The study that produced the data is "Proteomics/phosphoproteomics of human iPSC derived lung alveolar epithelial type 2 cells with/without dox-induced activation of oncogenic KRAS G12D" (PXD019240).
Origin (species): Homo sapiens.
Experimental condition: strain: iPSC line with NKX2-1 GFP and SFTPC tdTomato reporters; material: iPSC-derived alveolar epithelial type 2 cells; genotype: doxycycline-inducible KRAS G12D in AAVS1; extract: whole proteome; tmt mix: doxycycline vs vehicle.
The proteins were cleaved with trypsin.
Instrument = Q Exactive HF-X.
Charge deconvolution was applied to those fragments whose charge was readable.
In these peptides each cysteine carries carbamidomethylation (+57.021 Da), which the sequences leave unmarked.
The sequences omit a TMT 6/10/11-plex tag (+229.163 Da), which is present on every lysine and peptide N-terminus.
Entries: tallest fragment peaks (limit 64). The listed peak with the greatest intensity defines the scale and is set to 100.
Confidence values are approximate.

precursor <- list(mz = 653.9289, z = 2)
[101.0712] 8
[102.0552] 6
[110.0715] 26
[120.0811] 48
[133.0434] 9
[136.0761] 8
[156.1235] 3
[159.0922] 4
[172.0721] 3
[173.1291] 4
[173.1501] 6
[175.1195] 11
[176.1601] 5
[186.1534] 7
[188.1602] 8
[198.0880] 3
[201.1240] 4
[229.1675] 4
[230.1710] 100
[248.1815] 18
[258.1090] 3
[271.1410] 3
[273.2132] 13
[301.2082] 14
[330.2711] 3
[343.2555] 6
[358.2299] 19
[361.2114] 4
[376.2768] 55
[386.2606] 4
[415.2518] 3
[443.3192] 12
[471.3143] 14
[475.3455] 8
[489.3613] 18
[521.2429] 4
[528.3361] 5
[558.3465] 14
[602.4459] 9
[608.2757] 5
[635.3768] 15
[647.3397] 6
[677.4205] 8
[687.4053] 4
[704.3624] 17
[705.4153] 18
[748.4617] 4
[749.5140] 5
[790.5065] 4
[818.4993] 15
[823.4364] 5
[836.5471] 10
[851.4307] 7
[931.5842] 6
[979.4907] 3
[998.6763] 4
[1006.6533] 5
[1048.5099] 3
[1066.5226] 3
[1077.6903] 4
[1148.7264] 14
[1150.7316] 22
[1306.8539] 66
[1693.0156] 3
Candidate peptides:
- AGISFIIK, 0.99
Modified residues: only the fixed ones
Elemental formula: C57[13C]8H109N11[15N]2O14
Precursor mass error: +0.5 ppm
Explained intensity: 61%
Bond coverage: 7 of 7
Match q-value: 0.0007
Protein: General transcription factor II-I (GTF2I, P78347)
Location: 178-185
Taxon: Homo sapiens
Neutral mass: 1305.843 Da
Marked peaks: immonium F (120.08) | intact tag (230.17) | a1 (273.21) | b1 (301.21) | b2 (358.23) | y1 (376.28) | a3 (443.32) | b3 (471.31) | y2 (489.36) | b4 (558.35) | y3 (602.45) | a5 (677.42) | b5-H2O (687.41) | b5 (705.42) | y4 (749.51) | a6 (790.51) | b6 (818.50) | y5 (836.55) | b7 (931.58) | y7 (1006.65) | p (1306.85)